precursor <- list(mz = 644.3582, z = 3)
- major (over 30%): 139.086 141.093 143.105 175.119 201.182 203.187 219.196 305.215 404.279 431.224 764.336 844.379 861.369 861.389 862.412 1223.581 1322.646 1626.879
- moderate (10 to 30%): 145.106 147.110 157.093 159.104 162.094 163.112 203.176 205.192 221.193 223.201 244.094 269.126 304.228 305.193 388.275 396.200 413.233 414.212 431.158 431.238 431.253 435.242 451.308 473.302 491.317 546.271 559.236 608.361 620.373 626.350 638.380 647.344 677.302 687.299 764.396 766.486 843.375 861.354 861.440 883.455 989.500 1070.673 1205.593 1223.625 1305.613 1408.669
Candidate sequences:
1) (itraq8)-VSFK(itraq8)PSMDQQR (99%)
Mods: an iTRAQ 8-plex tag on the N-terminus and an iTRAQ 8-plex tag on K4; Error: -1.5 ppm; Explained intensity: 32%; Cleavages seen: 9 of 10; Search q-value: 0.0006; From protein: Inter-alpha-trypsin inhibitor heavy chain H3 (ITIH3, A0ABI8ADJ3); Organism: Felis catus; Precursor neutral mass: 1930.053 Da; Stretches of unproven order: none
Assigned peaks:
861.39 y7
404.28 b1
175.12 y1
305.22 intact tag
764.34 y6
431.24 y3
473.30 b2-H2O
843.38 y7-H2O
431.16 internal PSMD
491.32 b2
638.38 b3
677.30 y5
414.21 y3-NH3
1070.67 b4
620.37 b3-H2O
764.40 y10²⁺
546.27 y4
647.34 y8²⁺

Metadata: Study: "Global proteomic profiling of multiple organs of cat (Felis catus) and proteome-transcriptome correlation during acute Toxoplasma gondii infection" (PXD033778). The analysed material came from Felis catus. Sample details: time: 7 days post-infection. Proteolysis: trypsin. The instrument was TripleTOF 5600.